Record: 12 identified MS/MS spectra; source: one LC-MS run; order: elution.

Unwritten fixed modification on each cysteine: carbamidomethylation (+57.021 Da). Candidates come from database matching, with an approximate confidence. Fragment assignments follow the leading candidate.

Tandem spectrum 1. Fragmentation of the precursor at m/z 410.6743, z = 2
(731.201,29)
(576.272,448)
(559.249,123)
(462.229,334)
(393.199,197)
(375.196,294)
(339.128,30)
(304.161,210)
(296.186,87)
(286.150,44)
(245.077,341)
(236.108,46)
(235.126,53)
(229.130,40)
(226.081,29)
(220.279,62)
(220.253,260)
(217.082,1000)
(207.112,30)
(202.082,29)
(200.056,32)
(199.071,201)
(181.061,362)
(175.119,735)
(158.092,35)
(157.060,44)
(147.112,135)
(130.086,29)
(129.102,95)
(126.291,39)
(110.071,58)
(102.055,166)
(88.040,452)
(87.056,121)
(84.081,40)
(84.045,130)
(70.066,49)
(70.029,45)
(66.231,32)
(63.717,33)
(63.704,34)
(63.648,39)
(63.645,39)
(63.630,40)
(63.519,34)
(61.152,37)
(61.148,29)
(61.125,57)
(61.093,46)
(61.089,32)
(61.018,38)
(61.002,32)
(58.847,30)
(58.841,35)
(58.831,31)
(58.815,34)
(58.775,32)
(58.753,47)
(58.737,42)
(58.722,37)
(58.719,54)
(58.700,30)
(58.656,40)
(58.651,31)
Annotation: 175.119: y1 +R; 304.161: y2 +E; 375.196: y3 +A; 462.229: y4 +S; 576.272: y5 +N; 245.077: b2 +DE; 158.092: y1-17; 286.150: y2-18; 559.249: y5-17; 88.040: a1; 217.082: a2; 202.082: internal NS; 84.045: immonium E-18; 87.056: immonium N; 102.055: immonium E
Best match: DENSAER 0.99
Intensity explained: 60%
From protein: Succinate dehydrogenase [ubiquinone] iron-sulfur subunit, mitochondrial (SdhB, P21914)

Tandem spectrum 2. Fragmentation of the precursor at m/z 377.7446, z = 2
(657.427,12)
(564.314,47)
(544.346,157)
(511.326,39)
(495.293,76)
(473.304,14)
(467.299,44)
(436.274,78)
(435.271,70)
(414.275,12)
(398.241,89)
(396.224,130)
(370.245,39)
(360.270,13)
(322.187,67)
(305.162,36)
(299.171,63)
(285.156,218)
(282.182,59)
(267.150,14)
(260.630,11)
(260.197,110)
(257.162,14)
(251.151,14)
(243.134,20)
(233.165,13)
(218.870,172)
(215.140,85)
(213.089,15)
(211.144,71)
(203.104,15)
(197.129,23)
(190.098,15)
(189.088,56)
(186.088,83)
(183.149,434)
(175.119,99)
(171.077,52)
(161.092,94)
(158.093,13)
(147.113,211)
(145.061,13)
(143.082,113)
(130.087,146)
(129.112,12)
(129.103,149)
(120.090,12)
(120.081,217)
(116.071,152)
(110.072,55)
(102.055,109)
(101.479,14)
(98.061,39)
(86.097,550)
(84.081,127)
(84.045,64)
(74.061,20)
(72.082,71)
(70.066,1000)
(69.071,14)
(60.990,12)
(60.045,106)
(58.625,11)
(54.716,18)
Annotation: 147.113: y1 +K; 260.197: y2 +I; 473.304: y4 +NV; 544.346: y5 +A; 657.427: y6 +I; 211.144: b2 +PI; 282.182: b3 +A; 396.224: b4 +N; 495.293: b5 +V; 129.103: y1-18; 130.087: y1-17; 183.149: a2; 467.299: a5; 158.093: internal AN-28; 186.088: internal AN; 285.156: internal ANV; 299.171: internal IAN; 398.241: internal IANV; 70.066: immonium P; 72.082: immonium V; 84.081: immonium K-17; 86.097: immonium L/I
Best match: PIANVIK 0.85; alternatively something else 0.15
Intensity explained: 65%

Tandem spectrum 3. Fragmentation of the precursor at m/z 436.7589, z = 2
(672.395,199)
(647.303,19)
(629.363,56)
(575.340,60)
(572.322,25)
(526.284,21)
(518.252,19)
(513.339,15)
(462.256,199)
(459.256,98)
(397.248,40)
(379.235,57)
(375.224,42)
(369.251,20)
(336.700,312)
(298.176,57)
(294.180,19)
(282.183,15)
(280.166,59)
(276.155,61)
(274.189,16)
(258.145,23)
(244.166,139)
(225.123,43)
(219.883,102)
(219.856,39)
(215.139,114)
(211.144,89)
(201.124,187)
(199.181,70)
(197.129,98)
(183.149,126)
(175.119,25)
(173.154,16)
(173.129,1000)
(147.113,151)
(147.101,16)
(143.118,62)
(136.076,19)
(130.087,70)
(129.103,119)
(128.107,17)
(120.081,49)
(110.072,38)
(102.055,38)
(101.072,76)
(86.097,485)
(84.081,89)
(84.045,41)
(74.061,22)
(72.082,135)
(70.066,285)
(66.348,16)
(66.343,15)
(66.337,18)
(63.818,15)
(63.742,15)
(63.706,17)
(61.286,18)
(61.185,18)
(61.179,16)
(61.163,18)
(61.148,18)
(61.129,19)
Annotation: 147.113: y1 +K; 276.155: y2 +E; 375.224: y3 +V; 462.256: y4 +S; 575.340: y5 +L; 672.395: y6 +P; 336.700: y6^2; 201.124: b2 +TV; 298.176: b3 +P; 129.103: y1-18; 130.087: y1-17; 258.145: y2-18; 280.166: b3-18; 74.061: a1; 173.129: a2; 183.149: internal PL-28; 197.129: internal VP; 211.144: internal PL; 397.248: internal VPLS; 526.284: internal PLSVE; 70.066: immonium P; 72.082: immonium V; 84.045: immonium E-18; 84.081: immonium K-17; 86.097: immonium L/I; 102.055: immonium E
Best match: TVPLSVEK 0.99
Intensity explained: 74%
From protein: Thioredoxin reductase 1, mitochondrial (Trxr1, P91938)

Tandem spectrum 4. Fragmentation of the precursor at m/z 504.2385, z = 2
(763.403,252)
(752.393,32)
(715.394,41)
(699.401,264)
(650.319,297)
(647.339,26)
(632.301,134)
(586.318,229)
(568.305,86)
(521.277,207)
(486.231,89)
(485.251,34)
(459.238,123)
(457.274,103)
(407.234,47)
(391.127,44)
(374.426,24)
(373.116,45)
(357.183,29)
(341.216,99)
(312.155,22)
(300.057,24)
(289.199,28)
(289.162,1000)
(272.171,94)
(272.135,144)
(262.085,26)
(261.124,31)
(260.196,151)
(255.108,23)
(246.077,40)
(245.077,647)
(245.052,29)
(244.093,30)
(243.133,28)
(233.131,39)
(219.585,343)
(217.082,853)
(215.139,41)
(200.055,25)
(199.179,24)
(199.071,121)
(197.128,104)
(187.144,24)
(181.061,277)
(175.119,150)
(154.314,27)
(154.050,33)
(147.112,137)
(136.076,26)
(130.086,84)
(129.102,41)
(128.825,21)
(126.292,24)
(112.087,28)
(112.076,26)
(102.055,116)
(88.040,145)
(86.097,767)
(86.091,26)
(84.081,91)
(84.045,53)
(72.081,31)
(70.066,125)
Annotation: 147.112: y1 +K; 260.196: y2 +I; 407.234: y3 +M[Oxidation]; 521.277: y4 +N; 650.319: y5 +E; 763.403: y6 +I; 245.077: b2 +DE; 129.102: y1-18; 130.086: y1-17; 457.274: y4-64; 586.318: y5-64; 632.301: y5-18; 699.401: y6-64; 88.040: a1; 217.082: a2; 215.139: internal EI-28; 243.133: internal EI; 244.093: internal EN; 262.085: internal NM[Oxidation]; 373.116: internal ENM[Oxidation]-18; 391.127: internal ENM[Oxidation]; 84.045: immonium E-18; 84.081: immonium K-17; 86.097: immonium L/I; 102.055: immonium E
Best match: DEIENM[Oxidation]IK 0.99
Intensity explained: 58%
From protein: Heat shock 70 kDa protein cognate 5 (Hsc70-5, P29845)

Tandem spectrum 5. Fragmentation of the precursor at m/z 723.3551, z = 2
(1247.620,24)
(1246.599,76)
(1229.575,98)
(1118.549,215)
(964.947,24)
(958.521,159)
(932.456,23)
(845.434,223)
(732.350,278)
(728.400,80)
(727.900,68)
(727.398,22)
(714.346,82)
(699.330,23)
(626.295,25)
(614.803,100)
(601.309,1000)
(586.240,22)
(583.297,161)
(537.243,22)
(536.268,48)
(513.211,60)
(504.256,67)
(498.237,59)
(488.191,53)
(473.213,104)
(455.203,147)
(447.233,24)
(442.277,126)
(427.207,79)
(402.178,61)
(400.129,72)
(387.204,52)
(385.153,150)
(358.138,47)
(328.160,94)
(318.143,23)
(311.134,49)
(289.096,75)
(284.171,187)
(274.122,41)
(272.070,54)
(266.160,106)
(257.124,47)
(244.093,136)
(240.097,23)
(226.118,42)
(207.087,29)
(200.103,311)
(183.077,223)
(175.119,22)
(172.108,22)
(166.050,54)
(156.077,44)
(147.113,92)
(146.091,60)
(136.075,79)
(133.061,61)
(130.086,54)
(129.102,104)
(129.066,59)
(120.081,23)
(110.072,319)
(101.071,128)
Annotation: 147.113: y1 +K; 284.171: y2 +H; 447.233: y3 +Y; 504.256: y4 +G; 601.309: y5 +P; 732.350: y6 +M; 845.434: y7 +L; 958.521: y8 +L; 1118.549: y9 +C; 1246.599: y10 +Q; 200.103: b2 +AQ; 328.160: b3 +Q; 488.191: b4 +C; 129.102: y1-18; 130.086: y1-17; 266.160: y2-18; 1229.575: y10-17; 183.077: b2-17; 311.134: b3-17; 172.108: a2; 714.346: parent-18^2; 257.124: internal QQ; 274.122: internal CL; 289.096: internal QC; 318.143: internal PGY; 387.204: internal CLL; 402.178: internal QCL; 455.203: internal PGYH; 101.071: immonium Q; 110.072: immonium H; 136.075: immonium Y
Best match: AQQCLLMPGYHK 0.99
Intensity explained: 70%
From protein: GEO10172p1 (mRpS18C, Q9VA81)

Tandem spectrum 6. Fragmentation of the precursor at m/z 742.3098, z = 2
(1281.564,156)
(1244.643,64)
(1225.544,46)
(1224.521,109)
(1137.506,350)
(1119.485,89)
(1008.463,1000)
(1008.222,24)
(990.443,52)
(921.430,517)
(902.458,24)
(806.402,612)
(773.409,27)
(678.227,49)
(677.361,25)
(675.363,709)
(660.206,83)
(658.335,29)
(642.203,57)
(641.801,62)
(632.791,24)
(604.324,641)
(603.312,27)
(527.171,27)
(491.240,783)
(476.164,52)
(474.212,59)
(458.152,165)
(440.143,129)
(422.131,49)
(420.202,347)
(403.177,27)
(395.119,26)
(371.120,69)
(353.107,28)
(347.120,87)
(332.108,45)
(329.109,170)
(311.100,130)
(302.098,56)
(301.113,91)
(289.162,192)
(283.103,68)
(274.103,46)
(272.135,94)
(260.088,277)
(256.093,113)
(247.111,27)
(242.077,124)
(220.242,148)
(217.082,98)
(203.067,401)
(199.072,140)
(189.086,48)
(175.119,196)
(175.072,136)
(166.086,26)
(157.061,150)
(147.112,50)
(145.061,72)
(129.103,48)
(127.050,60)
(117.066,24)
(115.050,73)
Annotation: 175.119: y1 +R; 289.162: y2 +N; 420.202: y3 +M; 491.240: y4 +A; 604.324: y5 +L; 675.363: y6 +A; 806.402: y7 +M; 921.430: y8 +D; 1008.463: y9 +S; 1137.506: y10 +E; 1281.564: y12 +GS; 203.067: b2 +SD; 260.088: b3 +G; 347.120: b4 +S; 476.164: b5 +E; 678.227: b7 +SD; 272.135: y2-17; 403.177: y3-17; 474.212: y4-17; 658.335: y6-17; 990.443: y9-18; 1119.485: y10-18; 242.077: b3-18; 329.109: b4-18; 458.152: b5-18; 660.206: b7-18; 175.072: a2; 117.066: internal GS-28; 127.050: internal GS-18; 145.061: internal GS; 189.086: internal SE-28; 199.072: internal SE-18; 217.082: internal SE; 256.093: internal GSE-18; 274.103: internal GSE; 332.108: internal ESD
Best match: SDGSESDMALAMNR 0.99
Intensity explained: 83%
From protein: Ryanodine receptor (RyR, Q24498)

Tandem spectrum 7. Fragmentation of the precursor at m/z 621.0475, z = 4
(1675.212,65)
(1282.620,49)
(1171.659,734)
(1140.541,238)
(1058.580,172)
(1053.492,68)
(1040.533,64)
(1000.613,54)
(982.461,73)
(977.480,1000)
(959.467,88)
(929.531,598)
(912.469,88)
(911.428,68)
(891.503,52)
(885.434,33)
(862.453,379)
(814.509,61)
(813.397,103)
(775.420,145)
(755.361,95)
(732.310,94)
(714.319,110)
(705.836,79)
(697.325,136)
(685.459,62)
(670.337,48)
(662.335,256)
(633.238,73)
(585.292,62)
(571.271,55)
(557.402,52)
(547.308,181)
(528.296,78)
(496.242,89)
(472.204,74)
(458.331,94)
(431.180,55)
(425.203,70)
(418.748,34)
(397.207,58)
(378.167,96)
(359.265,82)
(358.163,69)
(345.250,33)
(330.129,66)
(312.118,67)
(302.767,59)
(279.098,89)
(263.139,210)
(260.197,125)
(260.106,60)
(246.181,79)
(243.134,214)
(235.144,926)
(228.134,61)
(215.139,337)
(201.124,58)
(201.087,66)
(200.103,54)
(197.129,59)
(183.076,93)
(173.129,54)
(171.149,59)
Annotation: 260.197: y2 +LK; 528.296: y4 +HM; 911.428: y7 +HMD; 982.461: y8 +A; 1053.492: y9 +A; 1282.620: y11 +TQ; 705.836: y12^2 +Q; 755.361: y13^2 +V; 201.087: b2 +EA; 330.129: b3 +E; 585.292: b6 +IAA; 697.325: y12-17^2; 183.076: b2-18; 312.118: b3-18; 425.203: b4-18; 496.242: b5-18
Best match: EAEIAAQMQVQTQAAHMDHMLK 0.90
Intensity explained: 14%
From protein: Ryanodine receptor (RyR, Q24498)

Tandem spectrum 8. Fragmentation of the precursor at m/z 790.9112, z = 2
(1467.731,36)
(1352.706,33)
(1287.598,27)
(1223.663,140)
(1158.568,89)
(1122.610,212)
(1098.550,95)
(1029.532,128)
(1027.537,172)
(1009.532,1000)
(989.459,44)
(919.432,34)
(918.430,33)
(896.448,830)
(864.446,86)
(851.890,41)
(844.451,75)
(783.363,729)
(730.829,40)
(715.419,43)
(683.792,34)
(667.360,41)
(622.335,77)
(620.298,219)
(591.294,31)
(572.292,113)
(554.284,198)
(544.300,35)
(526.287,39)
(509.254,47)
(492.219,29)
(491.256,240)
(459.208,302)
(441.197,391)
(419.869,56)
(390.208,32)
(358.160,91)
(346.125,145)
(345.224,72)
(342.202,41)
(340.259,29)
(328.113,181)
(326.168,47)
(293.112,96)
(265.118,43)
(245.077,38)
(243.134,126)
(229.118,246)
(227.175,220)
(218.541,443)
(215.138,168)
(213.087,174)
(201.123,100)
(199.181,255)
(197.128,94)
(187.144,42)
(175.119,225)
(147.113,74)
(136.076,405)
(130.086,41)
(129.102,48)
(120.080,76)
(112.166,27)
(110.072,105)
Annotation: 175.119: y1 +R; 390.208: y3 +SQ; 491.256: y4 +T; 620.298: y5 +E; 783.363: y6 +Y; 896.448: y7 +L; 1009.532: y8 +I; 1122.610: y9 +I; 1223.663: y10 +T; 1352.706: y11 +E; 1467.731: y12 +D; 229.118: b2 +LD; 358.160: b3 +E; 459.208: b4 +T; 572.292: b5 +I; 441.197: b4-18; 554.284: b5-18; 667.360: b6-18; 201.123: a2; 544.300: a5; 187.144: internal TI-28; 197.128: internal TI-18; 199.181: internal II-28; 215.138: internal TI; 227.175: internal II; 245.077: internal DE; 265.118: internal YE-28; 293.112: internal YE; 328.113: internal DET-18; 340.259: internal IIL; 346.125: internal DET; 136.076: immonium Y
Best match: LDETIILYETSQR 0.99
Intensity explained: 74%
From protein: Paramyosin, long form (Prm, P35415)

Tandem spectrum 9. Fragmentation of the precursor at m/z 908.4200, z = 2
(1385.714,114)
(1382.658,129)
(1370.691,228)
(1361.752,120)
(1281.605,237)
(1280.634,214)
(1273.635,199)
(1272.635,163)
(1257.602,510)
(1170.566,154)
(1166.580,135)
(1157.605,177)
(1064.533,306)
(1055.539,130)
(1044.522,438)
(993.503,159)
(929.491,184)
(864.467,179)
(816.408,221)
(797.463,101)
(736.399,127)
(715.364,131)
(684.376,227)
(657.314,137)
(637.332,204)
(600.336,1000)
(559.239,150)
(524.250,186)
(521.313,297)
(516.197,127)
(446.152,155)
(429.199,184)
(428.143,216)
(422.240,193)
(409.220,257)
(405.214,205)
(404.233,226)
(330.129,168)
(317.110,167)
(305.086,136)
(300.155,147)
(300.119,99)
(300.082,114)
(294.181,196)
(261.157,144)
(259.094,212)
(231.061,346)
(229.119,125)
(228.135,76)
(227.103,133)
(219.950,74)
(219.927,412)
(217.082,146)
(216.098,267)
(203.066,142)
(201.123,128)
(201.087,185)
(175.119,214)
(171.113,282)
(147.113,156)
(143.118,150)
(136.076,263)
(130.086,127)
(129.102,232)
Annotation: 147.113: y1 +K; 294.181: y2 +F; 422.240: y3 +Q; 521.313: y4 +V; 684.376: y5 +Y; 797.463: y6 +L; 1055.539: y8 +EE; 1170.566: y9 +D; 1257.602: y10 +S; 1370.691: y11 +L; 231.061: b2 +DD; 446.152: b4 +SQ; 559.239: b5 +L; 129.102: y1-18; 130.086: y1-17; 404.233: y3-18; 405.214: y3-17; 300.082: b3-18; 428.143: b4-18; 203.066: a2; 136.076: immonium Y
Best match: DDSQLSDEELYVQFK 0.99
Intensity explained: 34%
From protein: LD43650p (Mtch, Q9V3Y4)

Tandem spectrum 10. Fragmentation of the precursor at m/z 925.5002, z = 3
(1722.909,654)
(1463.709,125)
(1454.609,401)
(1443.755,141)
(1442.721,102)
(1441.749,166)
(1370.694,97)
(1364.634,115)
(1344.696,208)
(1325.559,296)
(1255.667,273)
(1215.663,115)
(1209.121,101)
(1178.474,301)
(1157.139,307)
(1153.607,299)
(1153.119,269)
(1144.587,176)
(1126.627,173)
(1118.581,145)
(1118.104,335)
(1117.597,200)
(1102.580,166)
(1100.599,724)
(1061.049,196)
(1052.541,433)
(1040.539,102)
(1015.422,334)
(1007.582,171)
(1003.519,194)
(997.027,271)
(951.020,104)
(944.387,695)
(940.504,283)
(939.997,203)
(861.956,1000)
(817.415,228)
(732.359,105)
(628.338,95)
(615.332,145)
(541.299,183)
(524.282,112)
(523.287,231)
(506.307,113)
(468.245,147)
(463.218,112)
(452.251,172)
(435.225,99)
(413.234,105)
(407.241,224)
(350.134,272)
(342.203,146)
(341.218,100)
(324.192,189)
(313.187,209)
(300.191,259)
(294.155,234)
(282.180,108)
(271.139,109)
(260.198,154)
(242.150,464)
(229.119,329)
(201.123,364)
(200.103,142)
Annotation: 260.198: y2 +LK; 1126.627: y9; 1255.667: y10 +E; 628.338: y10^2; 1370.694: y11 +D; 1441.749: y12 +A; 1722.909: y15 +PAL; 861.956: y15^2; 939.997: y17^2 +GV; 997.027: y18^2 +N; 1061.049: y19^2 +Q; 1117.597: y20^2 +L; 1153.119: y21^2 +A; 229.119: b2 +EV; 342.203: b3 +L; 541.299: b5 +QA; 1052.541: y19-17^2; 1144.587: y21-17^2; 324.192: b3-18; 452.251: b4-18; 523.287: b5-18; 201.123: a2; 271.139: internal NGV; 282.180: internal PAL; 313.187: internal LQA; 341.218: internal VLQ; 468.245: internal PALAD; 940.504: y17^2 iso1; 1118.104: y20^2 iso1
Best match: EVLQALQNGVPALADEPERQQEVLK 0.90
Intensity explained: 48%
From protein: Large ribosomal subunit protein bL28m (mRpL28, Q9VMX0)

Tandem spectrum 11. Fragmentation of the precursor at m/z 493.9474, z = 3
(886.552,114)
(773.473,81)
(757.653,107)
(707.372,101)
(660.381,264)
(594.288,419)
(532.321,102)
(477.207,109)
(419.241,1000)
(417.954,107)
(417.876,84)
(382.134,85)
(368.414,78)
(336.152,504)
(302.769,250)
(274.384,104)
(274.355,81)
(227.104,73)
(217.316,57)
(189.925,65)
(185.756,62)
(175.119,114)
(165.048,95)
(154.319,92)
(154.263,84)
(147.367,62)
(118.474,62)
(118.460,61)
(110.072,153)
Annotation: 175.119: y1 +R; 419.241: y3 +PF; 532.321: y4 +L; 660.381: y6 +GA; 773.473: y7 +L; 886.552: y8 +I; 594.288: b5; 707.372: b6 +I; 477.207: b4-18; 382.134: internal DEH; 110.072: immonium H
Best match: IDEHVILGALPFR 0.99
Intensity explained: 56%
From protein: Phosphatidylglycerophosphatase and protein-tyrosine phosphatase 1 (PTPMT1, Q86BN8)

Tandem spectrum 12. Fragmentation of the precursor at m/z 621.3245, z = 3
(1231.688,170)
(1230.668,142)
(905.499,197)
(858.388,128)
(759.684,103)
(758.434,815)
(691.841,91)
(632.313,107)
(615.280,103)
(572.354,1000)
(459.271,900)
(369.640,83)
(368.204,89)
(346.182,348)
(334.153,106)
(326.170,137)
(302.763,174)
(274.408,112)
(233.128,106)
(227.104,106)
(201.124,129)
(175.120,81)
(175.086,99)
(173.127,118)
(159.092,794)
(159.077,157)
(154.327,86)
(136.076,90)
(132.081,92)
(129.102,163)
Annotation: 175.120: y1 +R; 346.182: y3 +NG; 459.271: y4 +I; 572.354: y5 +L; 758.434: y6 +W; 905.499: y7 +F; 1230.668: y10 +PEV; 201.124: b2 +VT; 632.313: b6; 858.388: b8 +PE; 615.280: b6-17; 173.127: a2; 159.077: internal TG; 227.104: internal PE; 326.170: internal PEV; 136.076: immonium Y; 159.092: immonium W
Best match: VTGNPYPEVFWLINGR 0.99
Intensity explained: 78%
From protein: Titin (sls, Q9I7U4)

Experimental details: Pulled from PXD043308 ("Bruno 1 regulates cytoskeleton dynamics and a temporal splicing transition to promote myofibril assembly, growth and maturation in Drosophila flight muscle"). The biological material was derived from Drosophila melanogaster. Experimental condition: material: flight muscle. Protein digestion was performed with trypsin. Spectra were acquired by HCD fragmentation; the instrument was Q Exactive HF.